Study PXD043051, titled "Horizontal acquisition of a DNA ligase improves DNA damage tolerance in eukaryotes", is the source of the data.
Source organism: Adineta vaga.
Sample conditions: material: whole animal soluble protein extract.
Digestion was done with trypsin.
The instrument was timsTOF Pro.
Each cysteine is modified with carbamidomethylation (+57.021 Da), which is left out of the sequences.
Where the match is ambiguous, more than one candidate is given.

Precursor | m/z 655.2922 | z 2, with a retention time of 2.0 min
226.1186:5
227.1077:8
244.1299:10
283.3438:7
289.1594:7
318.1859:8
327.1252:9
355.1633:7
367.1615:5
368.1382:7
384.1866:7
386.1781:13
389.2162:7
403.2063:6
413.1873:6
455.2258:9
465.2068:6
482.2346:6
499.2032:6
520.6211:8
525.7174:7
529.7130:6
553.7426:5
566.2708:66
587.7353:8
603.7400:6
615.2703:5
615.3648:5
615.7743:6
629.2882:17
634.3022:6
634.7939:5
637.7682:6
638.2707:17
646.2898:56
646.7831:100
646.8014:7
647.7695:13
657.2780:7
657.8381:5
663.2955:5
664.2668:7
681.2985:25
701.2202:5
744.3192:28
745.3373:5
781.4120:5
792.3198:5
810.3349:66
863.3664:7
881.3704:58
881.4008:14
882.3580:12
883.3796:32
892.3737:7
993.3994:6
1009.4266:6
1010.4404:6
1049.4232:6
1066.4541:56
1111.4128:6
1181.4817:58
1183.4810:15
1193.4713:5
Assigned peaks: 226.12 [b2-H2O], 244.13 [b2], 289.16 [y3], 386.18 [y4-NH3], 403.21 [y4], 482.23 [b5-H2O], 566.27 [y5], 629.29 [b6], 646.29 [p-H2O++], 646.78 [p-NH3++], 663.30 [y6-H2O], 664.27 [y6-NH3], 681.30 [y6], 744.32 [b7], 792.32 [y7-H2O], 810.33 [y7], 863.37 [y8-H2O], 881.37 [y8], 1009.43 [y9], 1049.42 [y10-NH3], 1066.45 [y10], 1181.48 [y11]
Proposed peptide: KDGQAEDYNGGR [confident, 99%]
Theoretical neutral mass: 1308.5695 Da
Error: +0.3 ppm
Intensity explained: 65%
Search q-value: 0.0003
Order not fixed by the main ion series: G10-R12